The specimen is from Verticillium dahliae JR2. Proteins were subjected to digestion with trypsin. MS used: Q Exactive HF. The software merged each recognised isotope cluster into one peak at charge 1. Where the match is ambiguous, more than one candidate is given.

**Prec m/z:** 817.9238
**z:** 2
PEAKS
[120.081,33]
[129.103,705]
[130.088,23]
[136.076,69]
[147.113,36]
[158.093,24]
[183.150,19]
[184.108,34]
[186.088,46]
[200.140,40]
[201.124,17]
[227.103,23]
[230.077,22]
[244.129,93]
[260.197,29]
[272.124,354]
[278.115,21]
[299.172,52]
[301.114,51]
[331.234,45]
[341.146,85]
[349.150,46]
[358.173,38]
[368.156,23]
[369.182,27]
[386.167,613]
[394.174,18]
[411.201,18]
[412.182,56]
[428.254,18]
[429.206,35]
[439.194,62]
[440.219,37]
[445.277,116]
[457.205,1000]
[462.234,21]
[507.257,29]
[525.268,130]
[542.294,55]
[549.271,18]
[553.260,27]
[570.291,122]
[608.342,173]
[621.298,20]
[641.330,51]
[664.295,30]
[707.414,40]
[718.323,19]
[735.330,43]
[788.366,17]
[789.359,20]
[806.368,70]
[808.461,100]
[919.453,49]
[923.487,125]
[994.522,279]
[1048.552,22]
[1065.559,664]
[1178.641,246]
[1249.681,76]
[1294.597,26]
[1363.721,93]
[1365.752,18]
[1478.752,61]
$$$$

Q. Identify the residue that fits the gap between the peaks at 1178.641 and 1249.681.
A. A residue mass of 71.037, that of alanine (A), matches the observed gap of 71.040.

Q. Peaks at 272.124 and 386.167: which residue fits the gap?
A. The separation is 114.043, consistent with asparagine (N) at residue mass 114.043.

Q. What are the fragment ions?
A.
| m/z | ion |
|---|---|
| 457.205 | b4 |
| 129.103 | a1 |
| 1065.559 | y10 |
| 386.167 | b3 |
| 272.124 | b2 |
| 994.522 | y9 |
| 1178.641 | y11 |
| 608.342 | y5 |
| 923.487 | y8 |
| 570.291 | b5 |
| 445.277 | y4 |
| 808.461 | y7 |
| 1363.721 | y13 |
| 244.129 | a2 |
| 1249.681 | y12 |
| 136.076 | imm Y |
| 439.194 | b4-H2O |
| 1478.752 | y14 |
| 542.294 | a5 |
| 299.172 | NAI internal |
| 641.330 | b6 |
| 301.114 | DNA internal |
| 186.088 | NA internal |
| 349.150 | YNA internal |
| 331.234 | y3 |
| 707.414 | y6 |
| 358.173 | a3 |
| 147.113 | y1 |
| 429.206 | a4 |
| 260.197 | y2 |
| 553.260 | b5-NH3 |
| 158.093 | NA-CO internal |
| 368.156 | b3-H2O |
| 130.088 | y1-NH3 |
| 230.077 | DN internal |
| 462.234 | YNAI internal |
| 278.115 | YN internal |
| 428.254 | y4-NH3 |
| 201.124 | TV internal |

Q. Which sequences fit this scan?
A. [Carbamidomethyl]-VDNAIAADTVYNAIK
Estimated confidence: highly likely, 85%
Also possible: another sequence or form [less likely, 15%]

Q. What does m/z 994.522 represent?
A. m/z 994.522 represents y9, namely the last 9 residues (ADTVYNAIK), charge 1+.

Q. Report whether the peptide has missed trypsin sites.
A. None.

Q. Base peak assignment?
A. m/z 457.205 represents b4, namely the first 4 residues (VDNA), charge 1+.